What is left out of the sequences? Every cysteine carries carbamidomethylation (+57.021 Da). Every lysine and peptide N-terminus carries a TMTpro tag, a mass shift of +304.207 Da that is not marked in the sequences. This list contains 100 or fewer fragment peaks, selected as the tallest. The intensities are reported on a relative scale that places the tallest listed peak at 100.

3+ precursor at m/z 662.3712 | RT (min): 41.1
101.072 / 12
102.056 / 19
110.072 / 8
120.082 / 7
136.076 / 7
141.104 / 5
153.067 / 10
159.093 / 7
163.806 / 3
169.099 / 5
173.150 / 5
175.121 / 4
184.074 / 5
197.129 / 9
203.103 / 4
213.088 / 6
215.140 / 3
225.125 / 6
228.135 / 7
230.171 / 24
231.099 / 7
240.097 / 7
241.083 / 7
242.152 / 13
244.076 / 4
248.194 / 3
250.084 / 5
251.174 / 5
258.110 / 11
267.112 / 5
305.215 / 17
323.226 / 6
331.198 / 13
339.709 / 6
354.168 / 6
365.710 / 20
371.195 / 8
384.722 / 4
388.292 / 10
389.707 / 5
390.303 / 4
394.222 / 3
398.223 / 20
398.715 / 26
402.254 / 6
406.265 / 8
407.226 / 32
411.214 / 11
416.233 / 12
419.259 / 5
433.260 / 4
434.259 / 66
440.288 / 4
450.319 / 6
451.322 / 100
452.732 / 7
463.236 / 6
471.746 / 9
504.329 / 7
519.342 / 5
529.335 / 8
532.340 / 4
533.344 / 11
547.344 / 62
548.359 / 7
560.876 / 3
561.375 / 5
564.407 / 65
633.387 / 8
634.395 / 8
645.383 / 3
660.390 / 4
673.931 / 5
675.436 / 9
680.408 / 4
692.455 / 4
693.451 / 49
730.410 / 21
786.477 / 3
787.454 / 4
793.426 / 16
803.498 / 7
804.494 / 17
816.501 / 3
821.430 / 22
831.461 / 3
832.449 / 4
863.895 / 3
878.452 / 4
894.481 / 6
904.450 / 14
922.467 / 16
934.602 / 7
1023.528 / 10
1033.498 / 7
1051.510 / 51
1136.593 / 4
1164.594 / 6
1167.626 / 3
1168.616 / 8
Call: ELNCTELQELK
Estimated confidence: high
PTMs: only the fixed ones
Share of listed intensity explained: 52%
Cleavages seen: 8 of 10
Organism: Mus musculus
Observed mass: 1984.092 Da
Order not fixed by the main ion series: N3-T5
Matched peaks:
101.07  imm Q
102.06  imm E
203.10  internal TE-CO
213.09  internal TE-H2O
228.14  internal LN
231.10  internal TE
240.10  internal QE-H2O
242.15  internal LQ
258.11  internal QE
305.22  cleaved tag
371.20  internal ELQ
402.25  y4-H2O 2+
406.27  a1
434.26  b1
451.32  y1
529.34  b2-H2O
547.34  b2
564.41  y2
633.39  a3
675.44  y3-H2O
693.45  y3
803.50  y4-H2O
904.45  b5-H2O
922.47  b5
934.60  y5
1033.50  b6-H2O
1051.51  b6
1136.59  a7
1164.59  b7

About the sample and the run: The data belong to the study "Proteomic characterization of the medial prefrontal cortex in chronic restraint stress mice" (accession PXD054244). The sample is from Mus musculus. Conditions of this sample: material: medial prefrontal cortex. The digestion used trypsin. MS instrument: Orbitrap Fusion Lumos.